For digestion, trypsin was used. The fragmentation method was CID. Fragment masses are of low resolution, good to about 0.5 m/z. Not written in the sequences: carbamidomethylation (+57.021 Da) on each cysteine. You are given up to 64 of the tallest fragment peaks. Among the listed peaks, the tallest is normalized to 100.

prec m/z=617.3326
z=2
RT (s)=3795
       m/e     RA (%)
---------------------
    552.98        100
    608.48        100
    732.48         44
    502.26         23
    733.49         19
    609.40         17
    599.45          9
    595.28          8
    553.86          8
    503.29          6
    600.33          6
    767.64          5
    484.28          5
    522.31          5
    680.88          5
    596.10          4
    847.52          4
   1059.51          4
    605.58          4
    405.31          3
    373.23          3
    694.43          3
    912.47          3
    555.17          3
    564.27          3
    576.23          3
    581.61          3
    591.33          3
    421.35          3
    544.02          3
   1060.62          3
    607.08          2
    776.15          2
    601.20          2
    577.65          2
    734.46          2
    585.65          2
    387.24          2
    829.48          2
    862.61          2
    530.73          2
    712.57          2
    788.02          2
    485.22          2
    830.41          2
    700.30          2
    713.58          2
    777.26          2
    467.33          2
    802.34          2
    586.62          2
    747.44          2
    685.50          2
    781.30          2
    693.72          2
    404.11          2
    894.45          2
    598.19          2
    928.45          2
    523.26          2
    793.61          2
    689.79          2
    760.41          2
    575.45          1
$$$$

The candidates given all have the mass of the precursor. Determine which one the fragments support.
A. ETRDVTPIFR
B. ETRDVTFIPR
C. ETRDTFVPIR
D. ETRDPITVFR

Best fit: D
b and y ions that find a matching peak: 9 for A, 8 for B, 8 for C and 12 for D.

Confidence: almost certain, 99%
Labelled peaks:
552.98	y9²⁺
608.48	precursor-H2O²⁺
732.48	y6
502.26	b4
733.49	y6 M+1
599.45	b5
503.29	b4 M+1
484.28	b4-H2O
522.31	y4
847.52	y7
1059.51	b9
694.43	b6-H2O
912.47	b8
421.35	y3
1060.62	b9 M+1
387.24	b3
829.48	y7-H2O
523.26	y4 M+1